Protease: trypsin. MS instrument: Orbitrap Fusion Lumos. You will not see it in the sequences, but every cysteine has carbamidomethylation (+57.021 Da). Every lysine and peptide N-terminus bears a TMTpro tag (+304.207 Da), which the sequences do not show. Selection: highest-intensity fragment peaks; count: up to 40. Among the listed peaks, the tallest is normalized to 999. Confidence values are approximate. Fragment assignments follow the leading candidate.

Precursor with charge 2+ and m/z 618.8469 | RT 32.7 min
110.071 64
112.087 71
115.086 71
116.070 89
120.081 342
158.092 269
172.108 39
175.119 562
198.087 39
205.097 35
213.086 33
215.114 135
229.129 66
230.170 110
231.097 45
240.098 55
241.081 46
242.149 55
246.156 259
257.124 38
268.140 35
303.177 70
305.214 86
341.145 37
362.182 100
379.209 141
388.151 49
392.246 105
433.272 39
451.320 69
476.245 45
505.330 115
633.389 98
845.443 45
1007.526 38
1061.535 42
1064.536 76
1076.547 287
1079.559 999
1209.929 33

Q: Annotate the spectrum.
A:
ion	m/z
y1 +R	175.119
y2 +A	246.156
y4 +TE	476.245
y7 +LQQ	845.443
b1 +S	392.246
b2 +L	505.330
b3 +Q	633.389
y1-NH3	158.092
y2-NH3	229.129
Imm-R-NH3	112.087
whole tag	305.214

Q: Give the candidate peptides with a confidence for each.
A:
  SLQQTEAR - firm

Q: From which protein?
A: Centromere-associated protein E (Cenpe, Q6RT24), residues 1756 to 1763.

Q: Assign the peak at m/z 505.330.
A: The peak at m/z 505.330 is assigned to b2, which represents the first 2 residues (SL), charge 1+.

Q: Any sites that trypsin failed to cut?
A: Count: 0.

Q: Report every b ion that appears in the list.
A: b1, b2 and b3.